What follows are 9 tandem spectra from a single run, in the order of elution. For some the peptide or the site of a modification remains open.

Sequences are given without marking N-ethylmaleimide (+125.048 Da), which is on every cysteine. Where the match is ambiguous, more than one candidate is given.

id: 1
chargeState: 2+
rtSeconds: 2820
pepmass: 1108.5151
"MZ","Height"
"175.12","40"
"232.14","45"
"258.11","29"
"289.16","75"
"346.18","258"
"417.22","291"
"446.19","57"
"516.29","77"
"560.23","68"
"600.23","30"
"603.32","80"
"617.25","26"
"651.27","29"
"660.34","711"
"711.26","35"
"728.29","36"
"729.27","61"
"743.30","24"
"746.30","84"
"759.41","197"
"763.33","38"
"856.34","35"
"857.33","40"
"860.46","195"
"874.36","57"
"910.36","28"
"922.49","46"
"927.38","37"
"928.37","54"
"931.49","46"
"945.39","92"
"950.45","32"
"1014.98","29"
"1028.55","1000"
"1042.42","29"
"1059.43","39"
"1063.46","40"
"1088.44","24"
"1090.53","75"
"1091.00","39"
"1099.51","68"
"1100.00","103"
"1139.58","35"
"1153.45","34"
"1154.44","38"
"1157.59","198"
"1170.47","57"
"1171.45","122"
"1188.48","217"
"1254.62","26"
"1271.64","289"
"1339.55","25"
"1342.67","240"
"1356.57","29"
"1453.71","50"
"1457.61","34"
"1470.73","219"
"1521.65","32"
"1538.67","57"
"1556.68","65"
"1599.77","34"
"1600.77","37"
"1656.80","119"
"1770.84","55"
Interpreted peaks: y1 175.12, y2 232.14, QQ(deam) internal 258.11, y3 289.16, y4 346.18, y5 417.22, b4 446.19, y6 516.29, b5 560.23, b6-NH3 600.23, y7 603.32, b6 617.25, y8 660.34, b7-H2O 728.29, b7-NH3 729.27, b7 746.30, y9 759.41, b8-H2O 856.34, b8-NH3 857.33, y10 860.46, b8 874.36, b9-H2O 927.38, b9-NH3 928.37, y11 931.49, b9 945.39, y20++ 950.45, y12 1028.55, b10-NH3 1042.42, b10 1059.43, parent-H2O++ 1099.51, parent-NH3++ 1100.00, y13-H2O 1139.58, y13 1157.59, b11-H2O 1170.47, b11-NH3 1171.45, b11 1188.48, y14 1271.64, b13-NH3 1339.55, y15 1342.67, b13 1356.57, y16-NH3 1453.71, b14 1457.61, y16 1470.73, b15-H2O 1538.67, b15 1556.68, y17 1599.77, y17 iso1 1600.77, y18 1656.80, y19 1770.84
Sequences that fit:
- TSQQ(deam)NGEQANEPATVGSVAGGGR [favoured, 65%]
- TSQ(deam)QNGEQANEPATVGSVAGGGR [outside chance, 35%]
Too few site-determining ions to place the modification firmly.
Observed mass: 2215.016 Da

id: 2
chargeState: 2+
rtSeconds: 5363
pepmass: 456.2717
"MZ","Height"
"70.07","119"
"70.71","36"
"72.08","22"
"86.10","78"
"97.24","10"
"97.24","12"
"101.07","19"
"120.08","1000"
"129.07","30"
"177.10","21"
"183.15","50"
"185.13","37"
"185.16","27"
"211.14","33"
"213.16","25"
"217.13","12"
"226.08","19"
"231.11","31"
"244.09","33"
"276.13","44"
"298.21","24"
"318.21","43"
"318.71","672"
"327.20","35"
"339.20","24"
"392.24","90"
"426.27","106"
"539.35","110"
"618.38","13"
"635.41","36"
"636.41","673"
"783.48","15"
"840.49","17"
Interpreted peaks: imm. P 70.07, imm. L/I 86.10, a2 101.07, imm. F 120.08, b2 129.07, PL-CO internal 183.15, y1 185.13, PL internal 211.14, b3 276.13, y2 298.21, y5++ 318.71, PLQ internal 339.20, y6++ 392.24, y3 426.27, y4 539.35, y5 636.41, y6 783.48, y7 840.49
Sequences that fit:
- AGFPLQLR(+10) [secure, 99%]
Observed mass: 910.529 Da

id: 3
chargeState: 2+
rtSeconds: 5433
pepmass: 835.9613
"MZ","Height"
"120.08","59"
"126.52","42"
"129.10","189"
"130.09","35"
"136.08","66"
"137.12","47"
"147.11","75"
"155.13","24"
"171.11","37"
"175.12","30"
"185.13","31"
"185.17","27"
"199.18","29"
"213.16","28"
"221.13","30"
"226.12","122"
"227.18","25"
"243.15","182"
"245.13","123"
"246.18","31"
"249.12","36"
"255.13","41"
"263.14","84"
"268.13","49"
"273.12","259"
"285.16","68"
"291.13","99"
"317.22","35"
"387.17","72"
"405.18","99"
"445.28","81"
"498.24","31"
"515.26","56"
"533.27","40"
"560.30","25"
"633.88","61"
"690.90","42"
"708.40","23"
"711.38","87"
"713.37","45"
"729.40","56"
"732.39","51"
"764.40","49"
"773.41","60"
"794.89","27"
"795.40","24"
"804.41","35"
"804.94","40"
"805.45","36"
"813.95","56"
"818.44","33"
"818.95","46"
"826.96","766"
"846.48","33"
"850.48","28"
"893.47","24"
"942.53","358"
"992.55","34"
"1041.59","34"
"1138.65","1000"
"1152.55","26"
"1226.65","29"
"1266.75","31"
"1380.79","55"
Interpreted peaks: imm. F 120.08, y1-H2O 129.10, y1-NH3 130.09, y1 147.11, AV internal 171.11, NK internal 243.15, y2 246.18, a2 263.14, b2-H2O 273.12, b2 291.13, y3 317.22, b3-H2O 387.17, b3 405.18, y4 445.28, b4-H2O 515.26, b4 533.27, y5 560.30, y12++ 633.88, y13++ 690.90, b6-H2O 711.38, b13++ 713.37, b6 729.40, y7 732.39, parent-H2O++ 826.96, y9 942.53, y10 1041.59, y11 1138.65, b11 1226.65, y12 1266.75, y13 1380.79
Sequences that fit:
- (ac)-TFNKPVPITADQAVK [favoured, 80%]
Observed mass: 1669.908 Da

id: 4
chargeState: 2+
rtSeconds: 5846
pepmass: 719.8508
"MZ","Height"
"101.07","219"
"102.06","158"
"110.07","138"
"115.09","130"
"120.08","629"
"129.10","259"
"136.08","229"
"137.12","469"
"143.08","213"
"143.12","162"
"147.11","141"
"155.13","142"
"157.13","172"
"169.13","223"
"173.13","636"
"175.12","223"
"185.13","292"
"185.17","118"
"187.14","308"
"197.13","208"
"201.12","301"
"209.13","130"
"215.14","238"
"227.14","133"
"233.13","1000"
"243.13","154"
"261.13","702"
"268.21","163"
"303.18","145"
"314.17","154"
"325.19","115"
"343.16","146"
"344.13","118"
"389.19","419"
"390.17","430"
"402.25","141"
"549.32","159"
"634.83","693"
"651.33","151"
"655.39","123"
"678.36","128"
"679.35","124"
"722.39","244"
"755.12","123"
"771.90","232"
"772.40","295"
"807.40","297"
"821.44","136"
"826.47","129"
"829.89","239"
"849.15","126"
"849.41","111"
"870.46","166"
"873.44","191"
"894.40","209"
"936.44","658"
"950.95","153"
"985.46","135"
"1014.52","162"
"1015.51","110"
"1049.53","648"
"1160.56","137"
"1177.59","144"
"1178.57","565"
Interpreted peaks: imm. Q 101.07, imm. E 102.06, imm. F 120.08, y1 175.12, b2-CH4SO 197.13, a2 233.13, b2 261.13, y2 303.18, b3 390.17, y3 402.25, y4 549.32, y5 678.36, y6 807.40, y7 936.44, y8 1049.53, y9-H2O 1160.56, y9 1178.57
Sequences that fit:
- M(ox)LQ(deam)IEEEFVQR [secure, 98%]
Observed mass: 1437.687 Da

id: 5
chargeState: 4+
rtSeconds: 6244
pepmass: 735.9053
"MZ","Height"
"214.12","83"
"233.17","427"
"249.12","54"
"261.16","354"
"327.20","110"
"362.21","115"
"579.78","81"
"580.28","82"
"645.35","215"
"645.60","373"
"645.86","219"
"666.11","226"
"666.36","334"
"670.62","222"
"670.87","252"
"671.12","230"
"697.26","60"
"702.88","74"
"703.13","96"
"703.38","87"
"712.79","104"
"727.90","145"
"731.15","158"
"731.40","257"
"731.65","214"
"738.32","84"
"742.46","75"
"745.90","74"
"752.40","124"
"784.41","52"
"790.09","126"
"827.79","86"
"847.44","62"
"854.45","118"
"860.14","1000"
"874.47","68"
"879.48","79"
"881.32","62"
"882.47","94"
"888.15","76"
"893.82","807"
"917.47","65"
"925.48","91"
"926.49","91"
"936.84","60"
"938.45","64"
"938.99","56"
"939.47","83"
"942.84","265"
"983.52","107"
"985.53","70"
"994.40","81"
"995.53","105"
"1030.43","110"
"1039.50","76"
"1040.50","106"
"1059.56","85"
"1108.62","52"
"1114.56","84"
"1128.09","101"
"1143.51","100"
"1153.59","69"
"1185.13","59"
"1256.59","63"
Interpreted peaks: a2 233.17, FT internal 249.12, b2 261.16, b3 362.21, y21++++ 645.35, y21++++ iso1 645.60, y21++++ iso2 645.86, y22++++ 670.62, y22++++ iso1 670.87, y22++++ iso2 671.12, parent-H2O++++ 731.15, parent-NH3++++ 731.40, parent-NH3++++ iso1 731.65, y12++ 745.90, y18+++ 752.40, y19+++ 790.09, y20+++ 827.79, y21+++ 860.14, y14++ 874.47, y22+++ 893.82, y15++ 938.99, y23+++ 942.84, y16++ 995.53, y17++ 1059.56, y18++ 1128.09
Sequences that fit:
- IFTPILHQIEKEHIRPITYQYGSR selected as M+1 [probable, 90%]
Observed mass: 2939.592 Da (M+1 peak)

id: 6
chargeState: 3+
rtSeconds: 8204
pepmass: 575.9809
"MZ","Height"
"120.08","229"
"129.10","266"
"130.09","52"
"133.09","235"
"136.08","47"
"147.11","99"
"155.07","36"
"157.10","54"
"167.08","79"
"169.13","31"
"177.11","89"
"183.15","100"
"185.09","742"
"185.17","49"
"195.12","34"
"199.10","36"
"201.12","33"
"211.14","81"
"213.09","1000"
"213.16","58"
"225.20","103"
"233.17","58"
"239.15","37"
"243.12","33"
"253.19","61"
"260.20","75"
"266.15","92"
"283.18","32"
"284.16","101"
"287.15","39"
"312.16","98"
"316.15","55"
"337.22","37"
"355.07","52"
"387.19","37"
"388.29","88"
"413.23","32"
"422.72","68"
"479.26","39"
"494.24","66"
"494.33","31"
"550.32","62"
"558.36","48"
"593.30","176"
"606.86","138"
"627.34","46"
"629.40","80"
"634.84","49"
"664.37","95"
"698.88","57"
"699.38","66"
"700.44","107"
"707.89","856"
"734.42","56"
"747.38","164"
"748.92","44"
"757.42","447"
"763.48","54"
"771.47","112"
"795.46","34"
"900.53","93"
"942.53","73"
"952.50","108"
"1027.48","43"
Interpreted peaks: imm. F 120.08, y1-H2O 129.10, y1-NH3 130.09, y1 147.11, a2 185.09, b2 213.09, y2 260.20, a3 284.16, b3 312.16, SDL internal 316.15, SDLA internal 387.19, y3 388.29, y9++ 550.32, y10++ 606.86, y11++ 664.37, y12-H2O++ 698.88, y12-H2O++ iso1 699.38, y12++ 707.89, y13++ 757.42, y6 763.48, y7 900.53
Sequences that fit:
- (+26)-DAVSDLAQHFLDKIK [favoured, 75%]
Observed mass: 1724.921 Da

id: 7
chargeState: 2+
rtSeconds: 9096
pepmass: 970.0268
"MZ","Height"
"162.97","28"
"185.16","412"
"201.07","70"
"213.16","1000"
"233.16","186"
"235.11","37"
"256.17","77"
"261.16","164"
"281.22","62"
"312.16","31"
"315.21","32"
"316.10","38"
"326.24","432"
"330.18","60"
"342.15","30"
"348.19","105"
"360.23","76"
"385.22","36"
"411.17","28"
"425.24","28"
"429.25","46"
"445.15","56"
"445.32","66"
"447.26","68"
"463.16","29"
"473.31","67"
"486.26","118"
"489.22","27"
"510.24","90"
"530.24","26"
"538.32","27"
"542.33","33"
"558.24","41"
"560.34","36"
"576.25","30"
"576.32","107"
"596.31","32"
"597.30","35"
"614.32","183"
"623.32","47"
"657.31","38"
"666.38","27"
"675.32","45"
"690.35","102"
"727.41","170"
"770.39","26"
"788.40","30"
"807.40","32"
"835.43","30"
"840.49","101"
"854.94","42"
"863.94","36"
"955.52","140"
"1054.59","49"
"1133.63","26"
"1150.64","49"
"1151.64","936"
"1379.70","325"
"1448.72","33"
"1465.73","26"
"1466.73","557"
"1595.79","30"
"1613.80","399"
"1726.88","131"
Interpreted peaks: a2 185.16, b2 213.16, IF-CO internal 233.16, FS internal 235.11, y2 256.17, IF internal 261.16, PVD internal 312.16, SC internal 316.10, b3 326.24, IFS-H2O internal 330.18, IFS internal 348.19, VIF internal 360.23, y3 385.22, PVDI internal 425.24, FSC-H2O internal 445.15, a4 445.32, VIFS internal 447.26, FSC internal 463.16, b4 473.31, y4 486.26, PVDII internal 538.32, b5-H2O 542.33, b5 560.34, IFSC internal 576.25, y10++ 576.32, y5-H2O 596.31, y5-NH3 597.30, y5 614.32, PVDIIQ internal 666.38, y11++ 690.35, y6 727.41, b6-H2O 770.39, b6 788.40, y13++ 807.40, y7 840.49, y14-H2O++ 854.94, y14++ 863.94, y8 955.52, y9 1054.59, y10-H2O 1133.63, y10 1151.64, y11 1379.70, y12-H2O 1448.72, y12 1466.73, y13-H2O 1595.79, y13 1613.80, y14 1726.88
Sequences that fit:
- IVIFSCPVDIIQTETK(+8) [secure, 99%]
Observed mass: 1938.039 Da

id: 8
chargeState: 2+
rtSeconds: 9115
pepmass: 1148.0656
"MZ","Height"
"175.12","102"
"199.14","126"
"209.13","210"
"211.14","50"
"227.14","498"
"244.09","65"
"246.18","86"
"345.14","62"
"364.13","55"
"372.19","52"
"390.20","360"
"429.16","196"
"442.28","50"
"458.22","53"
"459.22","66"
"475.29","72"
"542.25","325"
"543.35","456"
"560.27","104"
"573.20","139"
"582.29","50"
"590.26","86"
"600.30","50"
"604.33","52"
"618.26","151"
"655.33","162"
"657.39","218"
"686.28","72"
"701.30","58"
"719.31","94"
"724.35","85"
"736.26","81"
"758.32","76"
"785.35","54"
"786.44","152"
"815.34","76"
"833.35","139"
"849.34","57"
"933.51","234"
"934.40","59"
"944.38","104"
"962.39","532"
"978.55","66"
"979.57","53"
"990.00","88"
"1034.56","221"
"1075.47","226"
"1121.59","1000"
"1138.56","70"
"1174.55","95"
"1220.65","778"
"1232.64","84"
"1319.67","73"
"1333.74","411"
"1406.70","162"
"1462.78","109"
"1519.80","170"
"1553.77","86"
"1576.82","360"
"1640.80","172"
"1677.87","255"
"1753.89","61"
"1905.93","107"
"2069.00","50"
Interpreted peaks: a2 199.14, b2-H2O 209.13, b2 227.14, EN internal 244.09, y2 246.18, TGGE internal 345.14, b3-H2O 372.19, b3 390.20, y5 543.35, a4 590.26, b4 618.26, y6 657.39, b5-H2O 701.30, b5 719.31, b6-H2O 758.32, y7 786.44, b7-H2O 815.34, b7 833.35, y8 933.51, a8 934.40, b8-H2O 944.38, b8 962.39, y9 1034.56, b9 1075.47, y10 1121.59, b10 1174.55, y11 1220.65, y12 1333.74, y13 1462.78, y14 1519.80, y15 1576.82, y16 1677.87, y17 1905.93, y18 2069.00
Sequences that fit:
- (ac)-LAYCTGGEIVSTFENPSLVK [probable, 85%]
Observed mass: 2294.117 Da

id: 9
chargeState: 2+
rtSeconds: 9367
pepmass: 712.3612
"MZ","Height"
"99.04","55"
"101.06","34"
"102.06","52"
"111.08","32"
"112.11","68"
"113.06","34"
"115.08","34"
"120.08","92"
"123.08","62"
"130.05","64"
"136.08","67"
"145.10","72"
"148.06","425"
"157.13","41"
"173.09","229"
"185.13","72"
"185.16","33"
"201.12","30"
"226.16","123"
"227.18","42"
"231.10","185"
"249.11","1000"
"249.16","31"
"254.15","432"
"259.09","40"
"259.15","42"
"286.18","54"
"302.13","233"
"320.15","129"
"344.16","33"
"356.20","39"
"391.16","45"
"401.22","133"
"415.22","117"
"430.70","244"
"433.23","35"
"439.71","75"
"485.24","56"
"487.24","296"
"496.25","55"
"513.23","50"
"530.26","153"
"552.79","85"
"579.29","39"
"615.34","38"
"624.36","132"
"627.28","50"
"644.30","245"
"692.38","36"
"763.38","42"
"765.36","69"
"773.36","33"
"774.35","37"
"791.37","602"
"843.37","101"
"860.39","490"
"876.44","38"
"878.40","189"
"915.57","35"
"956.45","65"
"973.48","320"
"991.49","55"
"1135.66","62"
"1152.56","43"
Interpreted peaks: imm. E 102.06, a1 112.11, imm. F 120.08, y1-H2O 130.05, AT-CO internal 145.10, y1 148.06, LA-CO internal 157.13, AT internal 173.09, LA internal 185.13, SL internal 201.12, a2 226.16, LL internal 227.18, y2-H2O 231.10, y2 249.11, b2 254.15, LAT internal 286.18, y3-H2O 302.13, y3 320.15, NFE internal 391.16, b3 401.22, y4-H2O 415.22, y4 433.23, b4-NH3 513.23, b4 530.26, y6-H2O 615.34, b5-NH3 627.28, b5 644.30, a6 763.38, b6-H2O 773.36, b6-NH3 774.35, b6 791.37, b7-H2O 860.39, y8-H2O 876.44, b7 878.40, b8-H2O 973.48, b8 991.49, y10-H2O 1152.56
Sequences that fit:
- (+26)-LNFENFSLLATE [probable, 85%]
Observed mass: 1422.708 Da

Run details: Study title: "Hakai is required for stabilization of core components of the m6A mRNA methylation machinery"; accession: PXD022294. Sample source (organism): Drosophila melanogaster. Conditions of this sample: strain: S2R+; material: cells; silac mix: Hakai knockdown (heavy) vs lacZ control knockdown (light), forward. The protease here was trypsin. Measured on Q Exactive Plus (HCD).